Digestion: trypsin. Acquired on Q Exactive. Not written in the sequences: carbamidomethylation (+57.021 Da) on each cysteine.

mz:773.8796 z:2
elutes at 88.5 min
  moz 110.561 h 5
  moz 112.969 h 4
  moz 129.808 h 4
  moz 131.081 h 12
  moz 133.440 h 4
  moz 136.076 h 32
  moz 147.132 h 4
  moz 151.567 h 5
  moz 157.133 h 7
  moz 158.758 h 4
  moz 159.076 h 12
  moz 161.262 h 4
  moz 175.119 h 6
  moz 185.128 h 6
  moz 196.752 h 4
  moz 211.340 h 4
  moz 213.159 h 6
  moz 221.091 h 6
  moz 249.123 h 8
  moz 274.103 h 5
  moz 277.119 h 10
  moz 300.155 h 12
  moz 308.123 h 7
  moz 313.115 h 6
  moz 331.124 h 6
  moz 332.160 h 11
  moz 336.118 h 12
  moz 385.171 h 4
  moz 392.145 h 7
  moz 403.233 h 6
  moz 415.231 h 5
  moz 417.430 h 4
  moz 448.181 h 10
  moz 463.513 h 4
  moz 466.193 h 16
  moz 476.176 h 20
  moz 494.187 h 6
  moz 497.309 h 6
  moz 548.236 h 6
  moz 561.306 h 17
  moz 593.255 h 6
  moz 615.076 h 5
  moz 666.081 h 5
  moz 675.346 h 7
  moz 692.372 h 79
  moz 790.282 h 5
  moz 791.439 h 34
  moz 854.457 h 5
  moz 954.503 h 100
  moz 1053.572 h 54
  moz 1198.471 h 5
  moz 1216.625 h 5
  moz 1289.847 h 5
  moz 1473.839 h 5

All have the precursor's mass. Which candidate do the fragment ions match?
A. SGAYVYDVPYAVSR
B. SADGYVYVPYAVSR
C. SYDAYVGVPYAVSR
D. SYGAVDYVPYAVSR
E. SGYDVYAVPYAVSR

SADGYVYVPYAVSR (B). Matched b and y ions: 3 for A, 11 for B, 3 for C, 6 for D and 4 for E.

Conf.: secure, 99%
Peaks accounted for: 954.503 = y8 | 692.372 = y6 | 1053.572 = y9 | 791.439 = y7 | 136.076 = immonium Y | 476.176 = b5-H2O | 466.193 = a5 | 159.076 = b2 | 336.118 = internal DGY | 131.081 = a2 | 332.160 = internal PYA | 675.346 = y6-NH3 | 494.187 = b5 | 331.124 = b4 | 313.115 = b4-H2O | 221.091 = internal GY | 593.255 = b6 | 175.119 = y1 | 415.231 = y4-NH3 | 274.103 = b3 | 1216.625 = y10